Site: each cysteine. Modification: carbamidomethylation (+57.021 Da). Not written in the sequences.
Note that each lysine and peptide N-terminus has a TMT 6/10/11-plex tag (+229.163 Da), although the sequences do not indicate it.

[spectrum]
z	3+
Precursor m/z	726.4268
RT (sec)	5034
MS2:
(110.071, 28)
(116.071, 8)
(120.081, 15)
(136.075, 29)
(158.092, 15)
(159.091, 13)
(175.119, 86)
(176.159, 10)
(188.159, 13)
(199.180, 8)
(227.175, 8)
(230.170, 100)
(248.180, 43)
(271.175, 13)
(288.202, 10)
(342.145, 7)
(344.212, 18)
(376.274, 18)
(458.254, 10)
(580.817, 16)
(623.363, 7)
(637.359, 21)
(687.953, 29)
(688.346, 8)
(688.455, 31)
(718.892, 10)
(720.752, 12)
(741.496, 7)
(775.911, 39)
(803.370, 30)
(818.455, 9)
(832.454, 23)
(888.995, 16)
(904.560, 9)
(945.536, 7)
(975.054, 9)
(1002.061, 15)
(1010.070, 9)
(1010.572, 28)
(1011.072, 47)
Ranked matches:
#1 NNTEDKLYNLLLLR [almost certain, 99%]
Precursor error: -1.6 ppm
Peak identities:
mz,ion
136.075,imm Y
158.092,y1-NH3
175.119,y1
199.180,internal LL-CO
227.175,internal LL
230.170,intact tag
271.175,y2-NH3
288.202,y2
344.212,b1
458.254,b2
580.817,b6(2+)
637.359,b7(2+)
687.953,y9(2+)
688.346,b4
688.455,y9(2+) isotope
718.892,b8(2+)
720.752,p-NH3(3+)
741.496,y6
775.911,b9(2+)
803.370,b5
832.454,b10(2+)
888.995,b11(2+)
904.560,y7
945.536,b12(2+)

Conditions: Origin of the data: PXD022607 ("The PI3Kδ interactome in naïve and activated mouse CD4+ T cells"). Organism: Mus musculus. Recorded for this sample: material: CD4+ T cell blasts; extract: streptavidin affinity purification; mixed: p110δ-AviTag vs control pull-down, unstimulated vs TCR-stimulated. Proteins were subjected to digestion with trypsin. Precursors were fragmented using HCD; instrument: Q Exactive Plus.